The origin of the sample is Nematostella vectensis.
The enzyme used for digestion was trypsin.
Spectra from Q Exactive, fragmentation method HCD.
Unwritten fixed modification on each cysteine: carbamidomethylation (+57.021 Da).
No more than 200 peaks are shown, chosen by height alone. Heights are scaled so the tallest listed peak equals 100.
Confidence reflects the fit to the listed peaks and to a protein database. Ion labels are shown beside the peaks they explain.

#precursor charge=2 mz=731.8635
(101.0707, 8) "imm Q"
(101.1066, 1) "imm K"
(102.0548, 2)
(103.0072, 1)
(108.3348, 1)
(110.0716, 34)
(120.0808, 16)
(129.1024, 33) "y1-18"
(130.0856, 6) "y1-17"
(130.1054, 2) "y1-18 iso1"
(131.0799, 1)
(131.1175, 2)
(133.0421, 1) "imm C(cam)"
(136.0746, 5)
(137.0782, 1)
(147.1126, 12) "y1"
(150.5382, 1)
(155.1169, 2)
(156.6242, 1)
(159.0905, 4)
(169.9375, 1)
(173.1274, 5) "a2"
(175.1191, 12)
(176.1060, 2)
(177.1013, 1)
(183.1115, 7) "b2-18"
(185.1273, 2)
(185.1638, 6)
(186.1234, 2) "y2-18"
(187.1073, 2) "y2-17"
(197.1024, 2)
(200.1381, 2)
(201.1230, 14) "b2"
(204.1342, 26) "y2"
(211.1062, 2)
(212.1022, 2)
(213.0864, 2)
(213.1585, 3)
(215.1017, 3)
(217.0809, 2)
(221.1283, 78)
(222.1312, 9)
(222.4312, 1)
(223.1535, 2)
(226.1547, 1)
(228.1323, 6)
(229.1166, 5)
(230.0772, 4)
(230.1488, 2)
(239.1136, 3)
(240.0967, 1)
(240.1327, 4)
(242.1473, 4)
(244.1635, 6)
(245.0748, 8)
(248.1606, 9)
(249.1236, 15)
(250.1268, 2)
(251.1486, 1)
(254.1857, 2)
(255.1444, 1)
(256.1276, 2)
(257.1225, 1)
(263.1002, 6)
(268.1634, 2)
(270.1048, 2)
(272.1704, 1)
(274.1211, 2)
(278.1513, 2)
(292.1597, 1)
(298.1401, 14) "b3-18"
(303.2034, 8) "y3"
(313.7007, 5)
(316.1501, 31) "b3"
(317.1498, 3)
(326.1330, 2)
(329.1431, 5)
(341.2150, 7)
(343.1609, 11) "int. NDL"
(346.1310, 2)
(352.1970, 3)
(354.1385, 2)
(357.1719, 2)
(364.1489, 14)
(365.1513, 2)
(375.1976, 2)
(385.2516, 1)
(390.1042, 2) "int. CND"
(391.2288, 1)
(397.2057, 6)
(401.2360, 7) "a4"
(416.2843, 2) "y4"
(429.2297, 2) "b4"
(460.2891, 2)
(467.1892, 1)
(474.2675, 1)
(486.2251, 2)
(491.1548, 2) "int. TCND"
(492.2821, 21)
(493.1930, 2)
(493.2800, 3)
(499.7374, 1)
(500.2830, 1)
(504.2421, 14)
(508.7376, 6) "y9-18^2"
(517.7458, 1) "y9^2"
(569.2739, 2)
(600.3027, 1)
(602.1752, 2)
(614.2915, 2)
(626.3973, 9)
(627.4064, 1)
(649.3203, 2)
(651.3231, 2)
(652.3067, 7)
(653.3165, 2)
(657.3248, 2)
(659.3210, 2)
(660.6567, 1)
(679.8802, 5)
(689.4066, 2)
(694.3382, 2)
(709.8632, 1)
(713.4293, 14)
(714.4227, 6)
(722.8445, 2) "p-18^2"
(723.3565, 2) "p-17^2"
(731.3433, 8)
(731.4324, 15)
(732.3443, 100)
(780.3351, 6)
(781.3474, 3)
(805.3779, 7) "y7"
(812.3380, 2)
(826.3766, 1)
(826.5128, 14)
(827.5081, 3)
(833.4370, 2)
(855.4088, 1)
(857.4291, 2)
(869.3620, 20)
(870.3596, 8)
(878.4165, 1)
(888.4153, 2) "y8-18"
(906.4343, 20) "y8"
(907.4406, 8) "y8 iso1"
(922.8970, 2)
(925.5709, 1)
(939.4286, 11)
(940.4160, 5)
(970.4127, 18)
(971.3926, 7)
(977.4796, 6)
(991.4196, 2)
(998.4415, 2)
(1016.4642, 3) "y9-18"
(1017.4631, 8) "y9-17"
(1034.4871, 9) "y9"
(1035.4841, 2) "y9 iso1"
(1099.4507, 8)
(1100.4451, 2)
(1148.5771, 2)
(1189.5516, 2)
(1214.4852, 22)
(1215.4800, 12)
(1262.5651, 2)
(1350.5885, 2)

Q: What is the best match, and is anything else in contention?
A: LSDLQTCNDLVGK, confident, 99%
Further peaks fit a co-eluting peptide: TFDETGCCPFTK (2+), giving y2 248.1606, b2 249.1236, b3 364.1489, y4 492.2821, b4 493.1930, y5 652.3067, y6 812.3380, y7 869.3620, y8 970.4127, y9 1099.4507, y10 1214.4852